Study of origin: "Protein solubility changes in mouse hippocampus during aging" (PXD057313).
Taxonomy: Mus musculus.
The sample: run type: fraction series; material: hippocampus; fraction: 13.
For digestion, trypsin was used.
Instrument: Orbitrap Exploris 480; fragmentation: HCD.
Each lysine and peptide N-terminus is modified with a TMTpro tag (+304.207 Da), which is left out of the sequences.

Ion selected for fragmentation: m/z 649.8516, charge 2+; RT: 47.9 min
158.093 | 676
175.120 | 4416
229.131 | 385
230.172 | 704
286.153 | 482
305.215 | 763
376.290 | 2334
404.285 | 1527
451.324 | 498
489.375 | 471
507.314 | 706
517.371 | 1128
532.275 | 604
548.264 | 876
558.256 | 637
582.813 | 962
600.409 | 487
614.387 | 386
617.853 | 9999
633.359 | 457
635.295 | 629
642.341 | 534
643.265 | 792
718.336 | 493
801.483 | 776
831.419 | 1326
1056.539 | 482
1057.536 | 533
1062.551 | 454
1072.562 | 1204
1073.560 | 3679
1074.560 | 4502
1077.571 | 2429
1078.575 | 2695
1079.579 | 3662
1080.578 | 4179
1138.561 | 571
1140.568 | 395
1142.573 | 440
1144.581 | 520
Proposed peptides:
1. VLM(+15.99)SNMQR, 0.99
PTMs: oxidation on M3 | Precursor mass error: +6.1 ppm | From protein: Microtubule cross-linking factor 3 (Mtcl3, Q6NZL0) | Residues: 726-733 | Taxon: Mus musculus | Measured neutral mass: 1297.689 Da
Annotated peaks:
175.120 y1
548.264 y4
635.295 y5
404.285 b1
517.371 b2
158.093 y1-NH3
286.153 y2-NH3
718.336 y6-CH4SO
831.419 y7-CH4SO
600.409 b3-CH4SO
801.483 b5-CH4SO
376.290 a1
489.375 a2
617.853 prec-CH4SO²⁺
305.215 intact tag